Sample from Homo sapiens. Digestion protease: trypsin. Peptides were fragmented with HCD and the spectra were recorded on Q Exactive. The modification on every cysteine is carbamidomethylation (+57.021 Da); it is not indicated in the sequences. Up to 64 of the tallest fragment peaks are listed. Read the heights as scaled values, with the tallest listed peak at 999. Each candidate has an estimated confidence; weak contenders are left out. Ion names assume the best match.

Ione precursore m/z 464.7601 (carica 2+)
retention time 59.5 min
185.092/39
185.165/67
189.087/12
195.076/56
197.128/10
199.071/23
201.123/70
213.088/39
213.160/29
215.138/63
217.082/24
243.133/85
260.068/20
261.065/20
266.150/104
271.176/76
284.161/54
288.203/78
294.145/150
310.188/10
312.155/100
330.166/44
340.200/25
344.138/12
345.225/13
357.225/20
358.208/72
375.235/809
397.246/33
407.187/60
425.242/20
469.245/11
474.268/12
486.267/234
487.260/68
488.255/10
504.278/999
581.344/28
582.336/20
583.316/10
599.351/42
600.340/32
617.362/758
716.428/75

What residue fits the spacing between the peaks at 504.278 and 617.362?
The gap amounts to 113.084; the matching residue is leucine or isoleucine (L/I) at residue mass 113.084.

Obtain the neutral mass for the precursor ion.
That works out to 927.506 Da: (m/z − 1.00728) × 2.

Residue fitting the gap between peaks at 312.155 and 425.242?
Gap: 113.087 | Match: leucine or isoleucine (L/I) | Residue mass: 113.084

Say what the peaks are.
| m/z | ion |
|---|---|
| 504.278 | y4 |
| 375.235 | y3 |
| 617.362 | y5 |
| 486.267 | y4-H2O |
| 294.145 | b3-H2O |
| 312.155 | b3 |
| 243.133 | int. LE |
| 288.203 | y2 |
| 271.176 | y2-NH3 |
| 716.428 | y6 |
| 358.208 | y3-NH3 |
| 201.123 | int. TV |
| 185.165 | int. VL-CO |
| 215.138 | int. LE-CO |
| 195.076 | b2-H2O |
| 284.161 | a3 |
| 330.166 | int. LES |
| 599.351 | y5-H2O |
| 185.092 | a2 |
| 213.088 | b2 |
| 397.246 | a4 |
| 600.340 | y5-NH3 |
| 213.160 | int. VL |
| 217.082 | int. ES |
| 199.071 | int. ES-H2O |
| 425.242 | b4 |
| 357.225 | y3-H2O |
| 189.087 | int. ES-CO |

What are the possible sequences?
(pyro)-QTVLESIR
Chance of being right: 0.99